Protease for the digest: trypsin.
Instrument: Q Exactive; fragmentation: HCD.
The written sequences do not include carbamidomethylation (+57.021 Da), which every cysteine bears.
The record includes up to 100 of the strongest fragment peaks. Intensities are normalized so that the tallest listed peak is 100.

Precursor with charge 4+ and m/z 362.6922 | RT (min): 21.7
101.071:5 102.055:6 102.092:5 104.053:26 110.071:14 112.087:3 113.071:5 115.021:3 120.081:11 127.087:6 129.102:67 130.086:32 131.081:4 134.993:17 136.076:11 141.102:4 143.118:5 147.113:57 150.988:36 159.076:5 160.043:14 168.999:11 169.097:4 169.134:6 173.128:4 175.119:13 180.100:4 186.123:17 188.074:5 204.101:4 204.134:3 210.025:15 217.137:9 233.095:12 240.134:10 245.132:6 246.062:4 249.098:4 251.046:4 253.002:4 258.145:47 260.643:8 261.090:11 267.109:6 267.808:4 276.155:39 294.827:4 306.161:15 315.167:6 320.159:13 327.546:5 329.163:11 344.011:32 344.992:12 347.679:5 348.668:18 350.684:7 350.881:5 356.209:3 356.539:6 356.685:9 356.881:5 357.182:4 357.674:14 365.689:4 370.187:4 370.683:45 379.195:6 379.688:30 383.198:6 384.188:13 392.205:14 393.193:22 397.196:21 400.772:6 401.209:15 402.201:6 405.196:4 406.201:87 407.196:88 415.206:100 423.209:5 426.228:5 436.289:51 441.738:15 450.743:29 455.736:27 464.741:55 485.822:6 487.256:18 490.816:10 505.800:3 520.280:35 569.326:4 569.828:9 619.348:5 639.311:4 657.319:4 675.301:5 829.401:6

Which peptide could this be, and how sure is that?
EHRPHTAVLMEK - 99%

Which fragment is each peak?
102.055 a1+, 104.053 imm. M, 110.071 imm. H, 112.087 imm. R-NH3, 129.102 y1-H2O+, 130.086 y1-NH3+, 147.113 y1+, 204.101 y3++, 217.137 int. LM-CO, 233.095 int. ME-CO, 245.132 int. LM, 249.098 b2-H2O+, 258.145 y2-H2O+, 260.643 y4++, 261.090 int. ME, 267.109 b2+, 276.155 y2+, 320.159 b5-H2O++, 329.163 b5++, 370.683 b6-H2O++, 379.688 b6++, 405.196 b3-H2O+, 406.201 b7-H2O++, 407.196 y3+, 415.206 b7++, 423.209 b3+, 455.736 b8-H2O++, 464.741 b8++, 520.280 y4+, 619.348 y5+, 639.311 b5-H2O+, 657.319 b5+, 829.401 b7+

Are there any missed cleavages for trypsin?
No missed sites.

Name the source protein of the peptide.
Tripartite motif-containing protein 26 (TRIM26, Q12899), residues 129 to 140.

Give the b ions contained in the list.
b2, b3, b5, b6, b7 and b8.